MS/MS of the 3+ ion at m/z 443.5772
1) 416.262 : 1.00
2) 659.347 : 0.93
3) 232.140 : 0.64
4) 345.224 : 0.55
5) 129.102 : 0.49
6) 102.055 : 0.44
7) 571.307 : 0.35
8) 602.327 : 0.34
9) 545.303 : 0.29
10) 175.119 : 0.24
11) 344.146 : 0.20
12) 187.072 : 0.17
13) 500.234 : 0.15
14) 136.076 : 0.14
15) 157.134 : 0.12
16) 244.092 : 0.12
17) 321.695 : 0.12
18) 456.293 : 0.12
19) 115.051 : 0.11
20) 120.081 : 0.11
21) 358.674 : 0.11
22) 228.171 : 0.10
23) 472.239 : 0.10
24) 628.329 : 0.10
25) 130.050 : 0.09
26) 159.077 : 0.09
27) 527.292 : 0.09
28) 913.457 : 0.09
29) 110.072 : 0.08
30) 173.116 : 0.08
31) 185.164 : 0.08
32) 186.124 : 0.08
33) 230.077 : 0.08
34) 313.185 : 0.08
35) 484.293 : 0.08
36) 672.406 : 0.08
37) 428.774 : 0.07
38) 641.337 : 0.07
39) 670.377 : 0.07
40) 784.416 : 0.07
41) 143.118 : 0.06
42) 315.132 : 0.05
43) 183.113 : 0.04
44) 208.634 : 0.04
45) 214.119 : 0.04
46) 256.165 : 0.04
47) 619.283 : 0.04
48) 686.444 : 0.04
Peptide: VKVDEVGGEALGR 98%
Mods: none
Elemental formula: C56H97N17O20
Mass error: +0.1 ppm
Explained intensity: 72%
Backbone bonds with an ion: 9 of 12
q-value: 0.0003
Measured neutral mass: 1327.710 Da
Order not shown by the fragments: V1-K2, V3-E5
Identified fragments:
| m/z | ion |
|---|---|
| 416.26 | y4+ |
| 659.35 | y7+ |
| 232.14 | y2+ |
| 345.22 | y3+ |
| 102.06 | E immonium |
| 571.31 | b5+ |
| 602.33 | y6+ |
| 545.30 | y5+ |
| 175.12 | y1+ |
| 344.15 | VDE internal |
| 187.07 | GE internal |
| 244.09 | GGE internal |
| 115.05 | GG internal |
| 228.17 | b2+ |
| 472.24 | KVDE internal |
| 159.08 | GE-CO internal |
| 527.29 | y5-H2O+ |
| 913.46 | b9+ |
| 173.12 | y3++ |
| 641.34 | y7-H2O+ |
| 670.38 | b6+ |
| 784.42 | b8+ |
| 315.13 | GGEA internal |
| 208.63 | y4++ |
| 214.12 | VGG internal |

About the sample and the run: The sample derives from Mus musculus. Experimental condition: material: brain. The proteins had been digested by trypsin. The instrument was Q Exactive.